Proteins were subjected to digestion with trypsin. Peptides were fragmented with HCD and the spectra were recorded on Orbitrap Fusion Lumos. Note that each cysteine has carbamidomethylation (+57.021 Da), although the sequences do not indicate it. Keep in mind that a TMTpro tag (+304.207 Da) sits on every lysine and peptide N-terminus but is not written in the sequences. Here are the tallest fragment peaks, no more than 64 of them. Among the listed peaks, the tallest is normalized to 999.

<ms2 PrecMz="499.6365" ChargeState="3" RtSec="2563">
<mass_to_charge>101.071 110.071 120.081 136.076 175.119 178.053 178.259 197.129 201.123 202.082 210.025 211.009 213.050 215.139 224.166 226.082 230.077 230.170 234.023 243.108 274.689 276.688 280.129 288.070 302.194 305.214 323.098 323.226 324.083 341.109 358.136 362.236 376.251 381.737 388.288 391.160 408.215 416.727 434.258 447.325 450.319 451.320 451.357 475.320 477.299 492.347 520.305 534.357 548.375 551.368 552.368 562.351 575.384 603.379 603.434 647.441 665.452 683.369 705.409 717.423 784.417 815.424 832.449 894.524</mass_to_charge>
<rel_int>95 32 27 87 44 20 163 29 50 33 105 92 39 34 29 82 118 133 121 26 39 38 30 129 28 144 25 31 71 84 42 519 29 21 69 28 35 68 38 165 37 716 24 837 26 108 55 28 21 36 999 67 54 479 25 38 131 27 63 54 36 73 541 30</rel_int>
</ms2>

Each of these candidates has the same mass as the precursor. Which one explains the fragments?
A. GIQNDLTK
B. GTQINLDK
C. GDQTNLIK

Answer: A

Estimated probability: 99%
Fragment matches: 101.071 [immonium Q], 197.129 [int. LT-H2O], 202.082 [int. ND-CO], 215.139 [int. LT], 230.077 [int. ND], 243.108 [int. QN], 276.688 [y2++], 305.214 [tag ion], 358.136 [int. QND], 362.236 [b1], 381.737 [y4-H2O++], 447.325 [a2], 451.320 [y1], 475.320 [b2], 534.357 [y2-H2O], 552.368 [y2], 575.384 [a3], 603.379 [b3], 647.441 [y3-H2O], 665.452 [y3], 717.423 [b4], 815.424 [b5-NH3], 832.449 [b5], 894.524 [y5]